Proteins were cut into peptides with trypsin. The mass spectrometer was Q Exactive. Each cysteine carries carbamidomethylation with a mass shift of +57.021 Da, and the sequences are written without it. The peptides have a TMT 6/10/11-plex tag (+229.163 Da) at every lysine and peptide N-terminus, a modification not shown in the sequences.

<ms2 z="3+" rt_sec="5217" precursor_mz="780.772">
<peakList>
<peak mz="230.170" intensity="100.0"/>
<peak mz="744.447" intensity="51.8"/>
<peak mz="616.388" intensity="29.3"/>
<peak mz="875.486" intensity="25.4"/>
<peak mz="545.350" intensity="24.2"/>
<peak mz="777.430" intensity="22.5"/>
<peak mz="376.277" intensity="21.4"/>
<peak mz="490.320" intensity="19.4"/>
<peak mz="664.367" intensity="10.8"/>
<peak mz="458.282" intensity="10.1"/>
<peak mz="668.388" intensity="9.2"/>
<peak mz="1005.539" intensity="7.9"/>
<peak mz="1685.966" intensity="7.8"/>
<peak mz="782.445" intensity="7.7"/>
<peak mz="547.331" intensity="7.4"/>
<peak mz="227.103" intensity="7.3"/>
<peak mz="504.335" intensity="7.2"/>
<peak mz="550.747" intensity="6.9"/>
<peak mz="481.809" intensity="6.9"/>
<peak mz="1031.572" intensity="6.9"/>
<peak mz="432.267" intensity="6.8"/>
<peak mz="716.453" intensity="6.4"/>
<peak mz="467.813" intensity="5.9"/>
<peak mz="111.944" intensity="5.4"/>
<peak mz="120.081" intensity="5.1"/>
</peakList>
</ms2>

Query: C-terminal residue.
K, that is, lysine.

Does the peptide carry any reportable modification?
No, none to report.

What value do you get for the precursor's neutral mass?
2339.294 Da [(m/z − 1.00728) × 3].

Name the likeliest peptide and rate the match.
IDKFMLELDGTENK [0.99]

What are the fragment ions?
- 376.277: y1
- 490.320: y2
- 777.430: y5
- 1005.539: y7
- 458.282: b2
- 481.809: b4++
- 547.331: b5++
- 668.388: b7++
- 782.445: b9++
- 120.081: imm F
- 230.170: cleaved tag